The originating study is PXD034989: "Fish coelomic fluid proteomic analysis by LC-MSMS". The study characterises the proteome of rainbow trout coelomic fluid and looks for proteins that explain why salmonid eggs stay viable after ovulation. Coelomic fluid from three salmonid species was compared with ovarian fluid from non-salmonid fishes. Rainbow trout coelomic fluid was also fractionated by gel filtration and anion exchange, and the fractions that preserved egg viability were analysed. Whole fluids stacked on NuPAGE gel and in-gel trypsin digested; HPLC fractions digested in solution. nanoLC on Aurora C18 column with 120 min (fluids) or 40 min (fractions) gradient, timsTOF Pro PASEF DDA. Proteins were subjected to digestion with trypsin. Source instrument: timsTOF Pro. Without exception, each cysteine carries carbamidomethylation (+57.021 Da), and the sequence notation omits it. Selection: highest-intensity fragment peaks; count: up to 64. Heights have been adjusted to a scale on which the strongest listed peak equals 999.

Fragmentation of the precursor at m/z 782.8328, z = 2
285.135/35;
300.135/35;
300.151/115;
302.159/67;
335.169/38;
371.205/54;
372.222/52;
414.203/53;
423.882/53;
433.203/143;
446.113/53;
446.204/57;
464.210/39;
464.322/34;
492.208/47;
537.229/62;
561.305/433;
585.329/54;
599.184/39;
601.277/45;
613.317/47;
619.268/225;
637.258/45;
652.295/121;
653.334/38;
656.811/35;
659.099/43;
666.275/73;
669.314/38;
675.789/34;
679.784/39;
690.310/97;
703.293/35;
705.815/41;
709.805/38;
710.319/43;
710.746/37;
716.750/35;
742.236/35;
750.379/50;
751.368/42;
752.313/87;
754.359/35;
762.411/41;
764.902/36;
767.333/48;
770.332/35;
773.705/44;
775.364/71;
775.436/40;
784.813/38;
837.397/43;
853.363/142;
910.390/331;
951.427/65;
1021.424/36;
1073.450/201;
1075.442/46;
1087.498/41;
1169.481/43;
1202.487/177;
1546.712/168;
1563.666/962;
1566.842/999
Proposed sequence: SGAFEYGAYADEER
How sure: very likely, 90%
Precursor mass error: +2.1 ppm
Share of listed intensity explained: 23%
Cleavages seen: 6 of 13
Observed mass: 1563.651 Da
Explained peaks:
  433.203 y3
  464.210 a5
  492.208 b5
  537.229 y9 2+
  619.268 y5
  637.258 b6-H2O
  666.275 y11-H2O 2+
  853.363 y7
  910.390 y8
  1073.450 y9
  1202.487 y10